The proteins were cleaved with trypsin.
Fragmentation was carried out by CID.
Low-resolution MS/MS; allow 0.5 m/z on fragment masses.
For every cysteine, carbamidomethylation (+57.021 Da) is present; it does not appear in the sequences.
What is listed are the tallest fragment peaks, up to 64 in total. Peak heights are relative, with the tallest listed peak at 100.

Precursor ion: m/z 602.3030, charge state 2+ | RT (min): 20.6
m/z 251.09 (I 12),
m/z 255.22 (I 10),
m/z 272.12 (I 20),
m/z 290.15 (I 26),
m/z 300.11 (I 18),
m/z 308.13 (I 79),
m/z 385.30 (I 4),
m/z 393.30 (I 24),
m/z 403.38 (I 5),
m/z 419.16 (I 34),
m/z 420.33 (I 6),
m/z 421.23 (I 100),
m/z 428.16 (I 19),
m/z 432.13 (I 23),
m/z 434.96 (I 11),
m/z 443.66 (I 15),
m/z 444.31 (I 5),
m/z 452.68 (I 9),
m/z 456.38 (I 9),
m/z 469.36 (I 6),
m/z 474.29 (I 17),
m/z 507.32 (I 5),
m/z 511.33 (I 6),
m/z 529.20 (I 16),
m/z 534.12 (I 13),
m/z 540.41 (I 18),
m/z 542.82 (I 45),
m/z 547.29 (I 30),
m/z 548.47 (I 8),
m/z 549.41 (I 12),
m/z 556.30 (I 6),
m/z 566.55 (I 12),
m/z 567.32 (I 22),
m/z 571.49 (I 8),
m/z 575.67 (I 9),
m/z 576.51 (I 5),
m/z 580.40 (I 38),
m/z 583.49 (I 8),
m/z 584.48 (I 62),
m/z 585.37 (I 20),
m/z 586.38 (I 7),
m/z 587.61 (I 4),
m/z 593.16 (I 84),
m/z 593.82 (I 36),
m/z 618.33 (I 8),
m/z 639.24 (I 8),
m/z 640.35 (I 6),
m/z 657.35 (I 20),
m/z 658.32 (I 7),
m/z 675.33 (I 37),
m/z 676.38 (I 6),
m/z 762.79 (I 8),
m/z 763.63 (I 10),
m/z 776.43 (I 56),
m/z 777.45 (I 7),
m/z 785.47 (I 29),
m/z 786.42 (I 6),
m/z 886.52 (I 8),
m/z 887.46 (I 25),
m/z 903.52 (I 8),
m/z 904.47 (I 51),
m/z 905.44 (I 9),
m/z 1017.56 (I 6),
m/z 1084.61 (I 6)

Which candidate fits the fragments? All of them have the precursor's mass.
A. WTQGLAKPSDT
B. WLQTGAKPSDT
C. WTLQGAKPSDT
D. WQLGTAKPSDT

B
Matches among the b and y ions: 10 for A, 17 for B, 12 for C and 12 for D.

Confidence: 99%
Identified fragments: 272.12 a2+ | 300.11 b2+ | 393.30 b7++ | 419.16 y4+ | 420.33 y4+ M+1 | 428.16 b3+ | 452.68 y9++ | 511.33 b4-H2O+ | 529.20 b4+ | 542.82 b10++ | 547.29 y5+ | 548.47 y5+ M+1 | 593.16 precursor-H2O++ | 618.33 y6+ | 639.24 b6-H2O+ | 657.35 b6+ | 675.33 y7+ | 676.38 y7+ M+1 | 776.43 y8+ | 777.45 y8+ M+1 | 785.47 b7+ | 786.42 b7+ M+1 | 886.52 y9-H2O+ | 887.46 y9-NH3+ | 904.47 y9+ | 905.44 y9+ M+1 | 1017.56 y10+ | 1084.61 b10+